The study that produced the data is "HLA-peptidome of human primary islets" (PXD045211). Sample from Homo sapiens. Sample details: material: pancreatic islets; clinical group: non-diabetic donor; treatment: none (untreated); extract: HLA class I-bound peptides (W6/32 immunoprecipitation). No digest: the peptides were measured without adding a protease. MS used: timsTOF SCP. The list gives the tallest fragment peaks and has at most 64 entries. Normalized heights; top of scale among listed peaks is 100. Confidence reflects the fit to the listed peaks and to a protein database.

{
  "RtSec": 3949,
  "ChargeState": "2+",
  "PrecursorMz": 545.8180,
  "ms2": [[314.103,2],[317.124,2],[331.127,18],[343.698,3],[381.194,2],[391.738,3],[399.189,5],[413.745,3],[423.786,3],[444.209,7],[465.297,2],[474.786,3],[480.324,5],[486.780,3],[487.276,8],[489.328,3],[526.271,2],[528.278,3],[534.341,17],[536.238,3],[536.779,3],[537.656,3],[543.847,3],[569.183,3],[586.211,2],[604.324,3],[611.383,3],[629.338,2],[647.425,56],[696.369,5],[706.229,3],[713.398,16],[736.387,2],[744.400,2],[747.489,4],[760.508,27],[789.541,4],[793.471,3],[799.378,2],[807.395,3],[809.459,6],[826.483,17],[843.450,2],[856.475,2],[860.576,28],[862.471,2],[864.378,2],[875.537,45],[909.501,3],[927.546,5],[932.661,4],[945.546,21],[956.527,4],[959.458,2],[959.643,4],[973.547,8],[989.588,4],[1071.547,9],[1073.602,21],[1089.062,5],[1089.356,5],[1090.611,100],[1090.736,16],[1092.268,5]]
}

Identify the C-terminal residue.
Residue: valine (V).

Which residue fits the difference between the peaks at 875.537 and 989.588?
The peaks are 114.051 apart, matching asparagine (N) with residue mass 114.043.

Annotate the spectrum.
314.103: b3-NH3 | 331.127: b3 | 413.745: b7²⁺ | 444.209: b4 | 486.780: y8-NH3²⁺ | 487.276: b8²⁺ | 534.341: y4 | 647.425: y5 | 696.369: b6-NH3 | 713.398: b6 | 760.508: y6 | 809.459: b7-NH3 | 826.483: b7 | 875.537: y7 | 945.546: a8 | 956.527: b8-NH3 | 973.547: b8 | 989.588: y8

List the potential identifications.
TNDILRLFV
Estimated probability: 99%

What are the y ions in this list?
y4, y5, y6, y7 and y8.

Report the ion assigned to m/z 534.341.
The peak at m/z 534.341 is assigned to y4, which represents the last 4 residues (RLFV), charge 1+.

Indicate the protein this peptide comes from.
Very long-chain specific acyl-CoA dehydrogenase, mitochondrial (ACADVL, P49748), residues 464 to 472.